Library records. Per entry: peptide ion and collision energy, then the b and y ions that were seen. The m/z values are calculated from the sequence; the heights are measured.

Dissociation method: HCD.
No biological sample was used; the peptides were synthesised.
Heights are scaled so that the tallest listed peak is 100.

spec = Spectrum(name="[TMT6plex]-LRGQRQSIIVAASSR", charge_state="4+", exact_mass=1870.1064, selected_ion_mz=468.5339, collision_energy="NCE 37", x=[175.119, 250.181, 262.151, 280.850, 323.537, 342.721, 343.254, 349.183, 352.208, 352.547, 390.242, 420.220, 420.772, 427.937, 460.959, 484.638, 491.257, 508.317, 510.294, 528.317, 537.328, 566.339, 584.859, 590.326, 641.401, 686.886, 690.935, 703.410, 726.454, 761.973, 816.494], rel_int=[31, 5, 5, 4, 2, 1, 2, 24, 2, 36, 24, 48, 7, 42, 22, 16, 100, 9, 4, 12, 4, 5, 29, 58, 27, 2, 13, 15, 12, 5, 4], label=["y1", "b2 2+", "y2", "b5 3+", "b6 3+", "b4 2+", "b1", "y3", "y7 2+", "b7 3+", "b8 3+", "y4", "b5 2+", "b9 3+", "b10 3+", "b11 3+", "y5", "b12 3+", "y14 3+", "b7 2+", "b13 3+", "b14 3+", "b8 2+", "y6", "b9 2+", "y13 2+", "b10 2+", "y7", "b11 2+", "b12 2+", "y8"])

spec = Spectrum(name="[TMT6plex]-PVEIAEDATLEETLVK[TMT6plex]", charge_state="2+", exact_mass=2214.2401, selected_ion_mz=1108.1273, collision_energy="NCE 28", x=[376.276, 426.291, 475.344, 555.334, 588.428, 668.418, 689.476, 739.455, 818.518, 868.498, 947.561, 983.525, 1054.562, 1060.645, 1155.609, 1161.693, 1232.730, 1268.694, 1347.757, 1397.736, 1547.837], rel_int=[100, 23, 32, 52, 17, 44, 21, 20, 19, 25, 18, 54, 18, 11, 10, 12, 21, 9, 9, 9, 7], label=["y1", "b2", "y2", "b3", "y3", "b4", "y4", "b5", "y5", "b6", "y6", "b7", "b8", "y7", "b9", "y8", "y9", "b10", "y10", "b11", "y12"])

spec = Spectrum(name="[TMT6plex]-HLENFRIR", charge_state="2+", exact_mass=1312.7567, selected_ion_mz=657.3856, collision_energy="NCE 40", x=[175.119, 288.203, 362.203, 367.229, 444.304, 480.313, 513.788, 591.373, 609.356, 705.415, 723.399, 834.458, 870.467, 947.542], rel_int=[100, 14, 7, 65, 5, 22, 18, 6, 23, 12, 22, 5, 18, 15], label=["y1", "y2", "b4 2+", "b1", "y3", "b2", "b6 2+", "y4", "b3", "y5", "b4", "y6", "b5", "y7"])

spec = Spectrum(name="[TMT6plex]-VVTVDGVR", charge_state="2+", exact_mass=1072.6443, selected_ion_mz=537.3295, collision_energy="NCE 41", x=[175.119, 274.187, 329.239, 331.209, 428.307, 446.236, 529.355, 545.304, 628.423, 646.352, 743.450, 745.420, 800.472], rel_int=[47, 2, 28, 100, 20, 3, 25, 2, 7, 6, 26, 13, 20], label=["y1", "y2", "b1", "y3", "b2", "y4", "b3", "y5", "b4", "y6", "b5", "y7", "b6"])

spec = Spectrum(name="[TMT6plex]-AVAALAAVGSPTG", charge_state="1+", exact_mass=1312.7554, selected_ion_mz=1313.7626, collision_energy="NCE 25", x=[274.140, 301.207, 400.276, 471.313, 517.262, 542.350, 588.299, 655.434, 659.336, 726.471, 772.420, 797.508, 896.577, 953.598, 1040.630, 1238.731], rel_int=[4, 3, 7, 9, 2, 19, 2, 38, 1, 54, 1, 79, 100, 34, 71, 4], label=["y3", "b1", "b2", "b3", "y6", "b4", "y7", "b5", "y8", "b6", "y9", "b7", "b8", "b9", "b10", "b12"])

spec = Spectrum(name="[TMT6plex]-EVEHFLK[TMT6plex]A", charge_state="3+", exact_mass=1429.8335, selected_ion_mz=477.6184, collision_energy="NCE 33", x=[359.213, 362.695, 436.229, 447.313, 458.281, 492.771, 536.821, 560.397, 587.324, 707.465, 724.383, 844.524, 871.451], rel_int=[4, 100, 24, 50, 9, 5, 1, 55, 75, 34, 27, 1, 2], label=["b1", "b4 2+", "b5 2+", "y2", "b2", "b6 2+", "y7 2+", "y3", "b3", "y4", "b4", "y5", "b5"])

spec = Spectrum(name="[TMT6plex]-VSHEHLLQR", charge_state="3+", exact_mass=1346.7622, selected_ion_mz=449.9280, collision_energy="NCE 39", x=[175.119, 277.168, 303.178, 329.239, 333.706, 341.690, 410.219, 416.262, 466.761, 529.346, 553.330, 666.405, 682.372, 795.447], rel_int=[38, 23, 19, 25, 27, 15, 41, 100, 9, 75, 42, 33, 39, 15], label=["y1", "b3 2+", "y2", "b1", "y5 2+", "b4 2+", "b5 2+", "y3", "b6 2+", "y4", "b3", "y5", "b4", "y6"])

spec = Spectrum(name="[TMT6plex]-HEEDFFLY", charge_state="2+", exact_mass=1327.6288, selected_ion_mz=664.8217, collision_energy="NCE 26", x=[182.081, 295.165, 367.229, 370.674, 442.234, 444.208, 496.272, 517.743, 574.285, 625.314, 740.341, 887.410, 1034.478, 1147.562], rel_int=[12, 25, 2, 22, 2, 71, 2, 42, 4, 4, 28, 87, 100, 13], label=["y1", "y2", "b1", "b4 2+", "y3", "b5 2+", "b2", "b6 2+", "b7 2+", "b3", "b4", "b5", "b6", "b7"])

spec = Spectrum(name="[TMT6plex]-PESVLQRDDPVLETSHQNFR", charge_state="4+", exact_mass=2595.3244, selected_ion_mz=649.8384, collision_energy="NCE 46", x=[175.119, 322.187, 351.178, 436.230, 456.266, 520.309, 543.298, 564.289, 577.822, 635.335, 642.366, 664.341, 683.862, 701.348, 733.396, 755.450, 788.380, 883.509, 889.427, 1131.554], rel_int=[21, 8, 11, 10, 12, 4, 17, 24, 13, 100, 20, 6, 19, 10, 7, 11, 12, 4, 7, 4], label=["y1", "y2", "y5 2+", "y3", "b2", "b7 2+", "b3", "y4", "b8 2+", "b9 2+", "b4", "y11 2+", "b10 2+", "y5", "b11 2+", "b5", "y6", "b6", "y7", "y9"])

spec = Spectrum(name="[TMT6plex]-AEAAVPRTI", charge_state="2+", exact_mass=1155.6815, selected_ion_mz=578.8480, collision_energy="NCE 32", x=[132.102, 233.150, 301.207, 389.251, 430.250, 462.777, 486.303, 501.287, 513.301, 572.324, 585.372, 656.409, 671.393, 727.446, 856.489], rel_int=[3, 15, 34, 2, 35, 94, 27, 17, 28, 59, 7, 11, 100, 24, 18], label=["y1", "y2", "b1", "y3", "b2", "b7 2+", "y4", "b3", "b8 2+", "b4", "y5", "y6", "b5", "y7", "y8"])

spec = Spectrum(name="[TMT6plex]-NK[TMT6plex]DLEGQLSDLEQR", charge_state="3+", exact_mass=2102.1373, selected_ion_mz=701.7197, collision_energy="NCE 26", x=[175.119, 303.178, 344.213, 351.239, 408.753, 432.220, 465.295, 529.816, 545.304, 558.327, 622.356, 678.898, 722.414, 747.363, 779.927, 836.470, 860.447, 880.473, 900.991, 965.020, 988.506, 1045.527, 1174.570, 1287.654, 1402.681], rel_int=[15, 32, 2, 4, 83, 3, 13, 39, 50, 9, 34, 25, 9, 19, 100, 18, 13, 5, 48, 19, 5, 17, 4, 23, 4], label=["y1", "y2", "b1", "b2 2+", "b3 2+", "y3", "b4 2+", "b5 2+", "y4", "b6 2+", "b7 2+", "b8 2+", "b9 2+", "y6", "b10 2+", "b11 2+", "y7", "y13 2+", "b12 2+", "b13 2+", "y8", "y9", "y10", "y11", "y12"])